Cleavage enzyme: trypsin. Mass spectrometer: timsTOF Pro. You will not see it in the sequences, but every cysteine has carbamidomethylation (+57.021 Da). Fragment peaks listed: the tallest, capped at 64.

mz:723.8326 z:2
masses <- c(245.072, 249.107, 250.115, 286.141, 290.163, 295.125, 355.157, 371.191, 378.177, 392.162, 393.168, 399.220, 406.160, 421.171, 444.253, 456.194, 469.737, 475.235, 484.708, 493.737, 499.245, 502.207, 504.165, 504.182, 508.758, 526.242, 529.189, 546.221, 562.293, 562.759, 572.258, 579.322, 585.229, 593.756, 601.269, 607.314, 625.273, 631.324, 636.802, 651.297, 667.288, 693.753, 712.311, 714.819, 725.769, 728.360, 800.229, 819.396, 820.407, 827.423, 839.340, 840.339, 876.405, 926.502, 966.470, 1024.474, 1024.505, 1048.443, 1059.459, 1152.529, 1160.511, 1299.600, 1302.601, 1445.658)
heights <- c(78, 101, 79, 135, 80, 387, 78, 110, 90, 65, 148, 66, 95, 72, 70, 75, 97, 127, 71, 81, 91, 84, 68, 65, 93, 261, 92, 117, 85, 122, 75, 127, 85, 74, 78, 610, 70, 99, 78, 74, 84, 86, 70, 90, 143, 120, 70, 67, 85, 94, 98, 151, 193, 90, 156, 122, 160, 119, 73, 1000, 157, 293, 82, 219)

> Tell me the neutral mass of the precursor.
The calculation (m/z − 1.00728) × 2 returns 1445.651 Da.

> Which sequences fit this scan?
- GEVIAHPDGFEFE, probability 99%

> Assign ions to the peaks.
{"1152.53": "b11", "607.31": "b6", "295.13": "y2", "1299.60": "b12", "876.41": "b9", "840.34": "y7", "286.14": "b3", "579.32": "a6", "1048.44": "y9", "546.22": "int. PDGFE", "406.16": "y3-H2O", "714.82": "prec-H2O^2", "572.26": "y10-H2O^2", "819.40": "b8", "399.22": "b4"}

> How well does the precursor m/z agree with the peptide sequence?
Using the theoretical m/z of 723.8304, one obtains an error of +3.0 ppm.

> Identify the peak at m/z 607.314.
m/z: 607.314 | Ion: b6 | Description: the first 6 residues (GEVIAH), charge 1+

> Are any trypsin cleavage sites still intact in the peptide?
It has none.